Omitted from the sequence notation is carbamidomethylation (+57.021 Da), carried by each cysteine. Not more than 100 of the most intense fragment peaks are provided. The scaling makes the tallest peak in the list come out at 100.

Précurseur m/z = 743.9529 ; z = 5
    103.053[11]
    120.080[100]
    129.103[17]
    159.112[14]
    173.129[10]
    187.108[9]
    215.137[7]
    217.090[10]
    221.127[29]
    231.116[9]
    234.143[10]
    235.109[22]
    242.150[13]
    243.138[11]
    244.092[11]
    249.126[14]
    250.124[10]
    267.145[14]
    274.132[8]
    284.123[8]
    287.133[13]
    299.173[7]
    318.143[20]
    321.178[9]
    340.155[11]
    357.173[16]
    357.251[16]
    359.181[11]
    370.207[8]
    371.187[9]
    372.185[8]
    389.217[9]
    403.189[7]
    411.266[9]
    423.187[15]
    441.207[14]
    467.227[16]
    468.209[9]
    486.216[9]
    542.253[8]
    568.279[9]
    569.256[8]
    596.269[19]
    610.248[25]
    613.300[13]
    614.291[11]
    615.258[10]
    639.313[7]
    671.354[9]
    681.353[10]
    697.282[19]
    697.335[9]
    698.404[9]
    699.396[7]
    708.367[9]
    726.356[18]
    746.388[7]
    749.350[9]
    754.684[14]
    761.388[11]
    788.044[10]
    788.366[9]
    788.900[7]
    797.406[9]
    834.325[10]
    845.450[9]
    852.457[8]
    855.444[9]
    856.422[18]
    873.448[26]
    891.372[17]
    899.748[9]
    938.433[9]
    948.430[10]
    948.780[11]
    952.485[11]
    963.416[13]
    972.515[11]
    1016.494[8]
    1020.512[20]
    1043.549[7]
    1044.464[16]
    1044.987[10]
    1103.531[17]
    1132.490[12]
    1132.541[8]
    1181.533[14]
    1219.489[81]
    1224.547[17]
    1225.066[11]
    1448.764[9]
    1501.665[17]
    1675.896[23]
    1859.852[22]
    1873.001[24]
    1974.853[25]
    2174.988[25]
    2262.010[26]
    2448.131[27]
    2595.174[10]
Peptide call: AGLQNELFFTFSVSSLDTEKGPKPCAGHSCESSK (99%)
Modifications: only the fixed ones | Bonds covered: 20 of 33 | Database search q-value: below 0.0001 | Source protein: Zona pellucida-binding protein 1 (ZPBP, Q29108) | Position in protein: 223-256 | Taxon: Sus scrofa | Measured neutral mass: 3714.728 Da | Residues whose order the peaks leave open: A1-L3, N5-E6, L7-F8, S12-V13, T18-K20, G21-K23, P24-A26, C30-E31, S33-K34
Ions assigned: Imm-F at 120.08 | y1-H2O at 129.10 | internal SV-CO at 159.11 | internal SV at 187.11 | y2 at 234.14 | internal FS at 235.11 | b3 at 242.15 | internal NE at 244.09 | internal GLQ at 299.17 | y3 at 321.18 | b4 at 370.21 | b5-NH3 at 467.23 | b6-NH3 at 596.27 | y5 at 610.25 | b6 at 613.30 | y6 at 697.28 | b7-H2O at 708.37 | y21+++ at 754.68 | y7 at 834.33 | a8 at 845.45 | b8-H2O at 855.44 | b8-NH3 at 856.42 | b8 at 873.45 | y8 at 891.37 | y26+++ at 948.43 | b9 at 1020.51 | y19++ at 1044.46 | b10-H2O at 1103.53 | b31+++ at 1132.54 | y11 at 1219.49 | y23++ at 1224.55 | y14 at 1501.67 | y17 at 1859.85 | y18 at 1974.85 | y20 at 2174.99 | y21 at 2262.01 | y23 at 2448.13 | y24 at 2595.17

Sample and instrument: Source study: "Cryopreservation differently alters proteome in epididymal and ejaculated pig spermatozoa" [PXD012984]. The material is from Sus scrofa domesticus. Recorded for this sample: material: spermatozoa. Peptides were produced with trypsin as the protease. The instrument was TripleTOF 5600.